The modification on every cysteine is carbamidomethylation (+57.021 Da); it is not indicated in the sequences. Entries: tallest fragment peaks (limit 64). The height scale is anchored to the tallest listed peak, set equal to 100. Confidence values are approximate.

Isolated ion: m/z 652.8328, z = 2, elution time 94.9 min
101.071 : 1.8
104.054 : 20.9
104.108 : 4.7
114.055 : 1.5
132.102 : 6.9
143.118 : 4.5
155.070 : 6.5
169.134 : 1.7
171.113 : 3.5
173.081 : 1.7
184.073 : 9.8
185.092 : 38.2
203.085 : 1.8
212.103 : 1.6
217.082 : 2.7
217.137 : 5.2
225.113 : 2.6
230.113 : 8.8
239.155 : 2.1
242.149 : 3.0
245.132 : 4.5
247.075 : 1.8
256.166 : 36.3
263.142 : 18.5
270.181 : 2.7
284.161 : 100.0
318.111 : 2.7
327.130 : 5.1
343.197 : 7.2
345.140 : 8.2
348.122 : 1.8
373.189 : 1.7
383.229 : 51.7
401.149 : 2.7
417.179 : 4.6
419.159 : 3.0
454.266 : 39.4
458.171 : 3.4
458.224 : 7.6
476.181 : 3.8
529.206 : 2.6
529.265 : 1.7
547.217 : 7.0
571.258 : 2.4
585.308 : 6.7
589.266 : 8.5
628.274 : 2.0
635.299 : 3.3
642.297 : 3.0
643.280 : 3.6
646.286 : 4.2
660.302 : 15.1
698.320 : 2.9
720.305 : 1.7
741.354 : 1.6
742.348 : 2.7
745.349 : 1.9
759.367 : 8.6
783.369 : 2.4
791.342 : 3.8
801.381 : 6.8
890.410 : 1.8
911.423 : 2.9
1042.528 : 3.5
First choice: [+42.0106]-AAVVAMDTQLML [0.99]
Modifications: acetylation on the N-terminus
Chemical formula: C56H97N13O18S2
Calculated mass: 1303.6516 Da
Mass error: -0.4 ppm
Intensity explained: 78%
Backbone bonds with an ion: 9 of 11
Protein match: DENN domain-containing protein 10 (Dennd10, Q9D8N2)
Organism: Mus musculus
Neutral mass: 1303.651 Da
Peak labels: 101.071 [Q immonium] | 104.054 [M immonium] | 114.055 [b1] | 132.102 [y1] | 143.118 [int AV-CO] | 171.113 [int AV] | 185.092 [b2] | 203.085 [int AM] | 212.103 [int TQ-H2O] | 217.082 [int DT] | 230.113 [int TQ] | 242.149 [int QL] | 245.132 [y2-H2O] | 247.075 [int MD] | 256.166 [a3] | 263.142 [y2] | 270.181 [int AVV] | 284.161 [b3] | 318.111 [int AMD] | 327.130 [int DTQ-H2O] | 343.197 [int TQL] | 345.140 [int DTQ] | 348.122 [int MDT] | 373.189 [int QLM] | 383.229 [b4] | 417.179 [int VAMD] | 419.159 [int AMDT] | 454.266 [b5] | 458.224 [int DTQL] | 476.181 [int MDTQ] | 585.308 [b6] | 783.369 [b8-H2O] | 801.381 [b8] | 911.423 [b9-H2O] | 1042.528 [b10]

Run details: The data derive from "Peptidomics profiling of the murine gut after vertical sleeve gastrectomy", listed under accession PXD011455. Species sampled: Mus musculus. Conditions of this sample: extract: 80% acetonitrile supernatant, HLB solid phase extraction, reduced and alkylated peptides. The peptides were measured without protease digestion. Instrument | Q Exactive.